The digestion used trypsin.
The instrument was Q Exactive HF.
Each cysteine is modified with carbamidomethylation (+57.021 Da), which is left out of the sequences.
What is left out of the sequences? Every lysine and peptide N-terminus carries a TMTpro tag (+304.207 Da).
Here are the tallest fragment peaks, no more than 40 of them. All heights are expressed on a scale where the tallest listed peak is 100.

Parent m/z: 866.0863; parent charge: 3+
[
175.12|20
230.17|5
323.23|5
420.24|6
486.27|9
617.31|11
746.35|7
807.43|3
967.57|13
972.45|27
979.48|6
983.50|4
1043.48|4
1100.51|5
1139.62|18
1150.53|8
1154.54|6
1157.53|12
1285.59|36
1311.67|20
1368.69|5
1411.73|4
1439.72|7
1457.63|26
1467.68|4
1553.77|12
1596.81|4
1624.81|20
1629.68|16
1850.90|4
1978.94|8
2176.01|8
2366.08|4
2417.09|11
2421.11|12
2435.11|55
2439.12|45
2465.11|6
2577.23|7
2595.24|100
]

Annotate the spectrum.
* 175.12 = y1+
* 420.24 = b1+
* 486.27 = y4+
* 617.31 = y5+
* 746.35 = y6+
* 967.57 = b3+
* 972.45 = y8+
* 1043.48 = y9+
* 1100.51 = y10+
* 1139.62 = b5+
* 1157.53 = y11+
* 1285.59 = y13+
* 1311.67 = b7+
* 1368.69 = b8+
* 1411.73 = a9+
* 1439.72 = b9+
* 1457.63 = y15+
* 1553.77 = b11+
* 1596.81 = a12+
* 1624.81 = b12+
* 1629.68 = y17+
* 1850.90 = b14+

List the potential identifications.
- DKDGDGDGAGGAPEEMPVDR, almost certain, 99%

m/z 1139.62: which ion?
The m/z 1139.62 peak is b5+, meaning the first 5 residues (DKDGD), charge 1+.